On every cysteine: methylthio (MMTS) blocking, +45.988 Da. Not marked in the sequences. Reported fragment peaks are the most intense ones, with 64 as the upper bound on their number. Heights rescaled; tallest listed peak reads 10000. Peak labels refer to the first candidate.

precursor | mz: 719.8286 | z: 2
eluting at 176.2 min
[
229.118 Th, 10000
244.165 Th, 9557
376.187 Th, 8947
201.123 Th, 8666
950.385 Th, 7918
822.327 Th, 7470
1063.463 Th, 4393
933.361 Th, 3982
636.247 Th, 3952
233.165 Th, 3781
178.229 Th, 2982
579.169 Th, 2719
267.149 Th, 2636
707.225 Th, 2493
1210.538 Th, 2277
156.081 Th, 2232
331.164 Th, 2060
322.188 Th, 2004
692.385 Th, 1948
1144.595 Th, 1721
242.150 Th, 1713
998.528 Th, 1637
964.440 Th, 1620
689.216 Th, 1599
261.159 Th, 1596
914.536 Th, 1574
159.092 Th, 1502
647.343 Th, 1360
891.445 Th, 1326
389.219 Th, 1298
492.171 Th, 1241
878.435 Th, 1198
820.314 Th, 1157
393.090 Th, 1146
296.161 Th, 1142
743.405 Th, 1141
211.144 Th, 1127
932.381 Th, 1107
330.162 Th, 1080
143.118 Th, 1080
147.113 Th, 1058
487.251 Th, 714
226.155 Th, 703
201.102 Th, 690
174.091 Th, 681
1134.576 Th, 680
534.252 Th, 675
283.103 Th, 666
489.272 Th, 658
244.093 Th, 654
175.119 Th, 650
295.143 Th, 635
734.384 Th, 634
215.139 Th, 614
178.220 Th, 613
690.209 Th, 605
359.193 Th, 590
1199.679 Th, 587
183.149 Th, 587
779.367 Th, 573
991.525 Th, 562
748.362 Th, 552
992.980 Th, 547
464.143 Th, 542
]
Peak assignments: y1 +K at 147.113 | y2 +P at 244.165 | y3 +D at 359.193 | y4 +Q at 487.251 | y5 +C at 636.247 | y6 +W at 822.327 | y7 +Q at 950.385 | y8 +I at 1063.463 | y9 +F at 1210.538 | b2 +DL at 229.118 | b3 +F at 376.187 | b4 +I at 489.272 | y2-H2O at 226.155 | y7-H2O at 932.381 | y7-NH3 at 933.361 | a2 at 201.123 | LF-CO internal at 233.165 | IQ internal at 242.150 | QD internal at 244.093 | LF internal at 261.159 | FIQ internal at 389.219 | CQD internal at 393.090 | QWC internal at 464.143 | WCQD internal at 579.169 | imm W at 159.092
Proposed peptide: DLFIQWCQDPK (prob. 99%)
Matched intensity: 65%
Backbone bonds with an ion: 9 of 10
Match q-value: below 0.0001
Protein match: Cleavage and polyadenylation specificity factor subunit 2 (Cpsf2, O35218)
Residues: 340-350
Species: Mus musculus
Precursor neutral mass: 1437.643 Da
Residues whose order the peaks leave open: D1-L2

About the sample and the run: Derived from Mus musculus. Sample conditions: strain: TSGFP trophoblast stem cell line; material: trophoblast stem cells; genotype: Tbl1x-3xFlag overexpression; treatment: PD0325901; dose: 3 µM; extract: anti-FLAG co-immunoprecipitation of nuclear extract, on-bead digest; method: Orbitrap Fusion Lumos. Proteins were cut into peptides with trypsin. Acquired with HCD fragmentation.